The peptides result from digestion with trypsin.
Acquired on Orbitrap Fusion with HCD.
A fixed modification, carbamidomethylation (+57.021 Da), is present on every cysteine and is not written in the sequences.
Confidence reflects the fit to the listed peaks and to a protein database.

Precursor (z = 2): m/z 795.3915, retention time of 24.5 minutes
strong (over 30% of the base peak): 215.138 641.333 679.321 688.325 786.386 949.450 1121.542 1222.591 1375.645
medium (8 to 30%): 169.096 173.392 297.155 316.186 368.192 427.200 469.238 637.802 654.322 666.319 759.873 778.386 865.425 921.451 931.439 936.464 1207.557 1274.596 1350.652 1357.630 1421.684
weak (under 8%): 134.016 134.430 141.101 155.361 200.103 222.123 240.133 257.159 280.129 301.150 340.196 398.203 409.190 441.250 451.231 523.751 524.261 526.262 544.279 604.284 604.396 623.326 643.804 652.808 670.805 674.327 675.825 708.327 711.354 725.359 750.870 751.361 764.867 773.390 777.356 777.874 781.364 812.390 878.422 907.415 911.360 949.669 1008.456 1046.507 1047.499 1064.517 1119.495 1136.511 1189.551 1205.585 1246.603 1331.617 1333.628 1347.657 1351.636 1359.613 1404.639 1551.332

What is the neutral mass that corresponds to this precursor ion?
The expression (m/z − 1.00728) × 2 evaluates to 1588.768 Da.

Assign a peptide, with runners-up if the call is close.
1. APAQTGQASHPPMTPV (99%)

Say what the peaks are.
y6 = 641.33, b10 = 949.45, y2 = 215.14, b14²⁺ = 688.33, y12 = 1222.59, b14 = 1375.65, y11 = 1121.54, parent-H2O²⁺ = 786.39, b14-H2O²⁺ = 679.32, y15²⁺ = 759.87, y14 = 1421.68, b4 = 368.19, y9 = 936.46, b13 = 1274.60, b10-H2O = 931.44, y3 = 316.19, int. PAQ = 297.16, b2 = 169.10, b13²⁺ = 637.80, b14-H2O = 1357.63, y8 = 865.43, y13 = 1350.65, a10 = 921.45, b5 = 469.24, y7 = 778.39, int. PPMT = 427.20, b7 = 654.32, b3 = 240.13, a2 = 141.10, b8 = 725.36, y10 = 1064.52, y10-NH3 = 1047.50, y13-NH3 = 1333.63, b11 = 1046.51, y15-NH3²⁺ = 751.36, y15-H2O²⁺ = 750.87, y13²⁺ = 675.83, y5 = 544.28, int. PAQT = 398.20, b9 = 812.39, b5-H2O = 451.23, b6 = 526.26, y6-H2O = 623.33, b3-H2O = 222.12, b11²⁺ = 523.75, y14²⁺ = 711.35, a13 = 1246.60, a4 = 340.20, int. AQ = 200.10, int. AQT = 301.15, b8-NH3 = 708.33

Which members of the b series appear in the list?
b2, b3, b4, b5, b6, b7, b8, b9, b10, b11, b13 and b14.